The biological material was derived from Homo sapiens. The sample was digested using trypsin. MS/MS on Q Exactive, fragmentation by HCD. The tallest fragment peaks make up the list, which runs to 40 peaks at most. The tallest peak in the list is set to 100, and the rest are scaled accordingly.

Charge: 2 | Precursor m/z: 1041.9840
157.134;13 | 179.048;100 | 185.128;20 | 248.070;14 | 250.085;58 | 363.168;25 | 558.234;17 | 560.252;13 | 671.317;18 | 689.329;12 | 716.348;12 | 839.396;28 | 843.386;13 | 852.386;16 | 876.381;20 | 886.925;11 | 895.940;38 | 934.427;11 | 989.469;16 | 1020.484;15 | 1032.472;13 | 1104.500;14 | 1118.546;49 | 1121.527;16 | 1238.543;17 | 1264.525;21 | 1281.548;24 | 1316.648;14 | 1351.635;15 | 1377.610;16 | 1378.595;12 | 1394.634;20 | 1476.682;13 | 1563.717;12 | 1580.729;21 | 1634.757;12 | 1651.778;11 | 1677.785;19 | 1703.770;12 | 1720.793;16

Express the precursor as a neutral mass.
Mass (neutral) 2081.953 Da, computed as (m/z − 1.00728) × 2.

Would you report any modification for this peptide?
Yes. Modification entry: carbamidomethylation on C4, carbamidomethylation on C9, carbamidomethylation on C13, citrullination on R15 and carbamidomethylation on C18.

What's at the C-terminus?
C (cysteine).

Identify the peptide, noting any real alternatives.
LASC(cam)GSLLC(cam)RPTC(cam)SR(cit)LAC(cam)
Confidence in the match: good

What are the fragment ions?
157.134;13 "a2" | 179.048;100 "y1" | 185.128;20 "b2" | 248.070;14 "int. SC(cam)" | 250.085;58 "y2" | 363.168;25 "y3" | 558.234;17 "b6-H2O" | 560.252;13 "?" | 671.317;18 "b7-H2O" | 689.329;12 "b7" | 716.348;12 "?" | 839.396;28 "?" | 843.386;13 "?" | 852.386;16 "b15-NH3++" | 876.381;20 "?" | 886.925;11 "?" | 895.940;38 "?" | 934.427;11 "?" | 989.469;16 "?" | 1020.484;15 "?" | 1032.472;13 "?" | 1104.500;14 "y9-NH3" | 1118.546;49 "b10" | 1121.527;16 "y9" | 1238.543;17 "?" | 1264.525;21 "y10-NH3" | 1281.548;24 "y10" | 1316.648;14 "b12" | 1351.635;15 "?" | 1377.610;16 "y11-NH3" | 1378.595;12 "?" | 1394.634;20 "y11" | 1476.682;13 "b13" | 1563.717;12 "b14" | 1580.729;21 "?" | 1634.757;12 "y14-NH3" | 1651.778;11 "y14" | 1677.785;19 "?" | 1703.770;12 "b15-NH3" | 1720.793;16 "b15"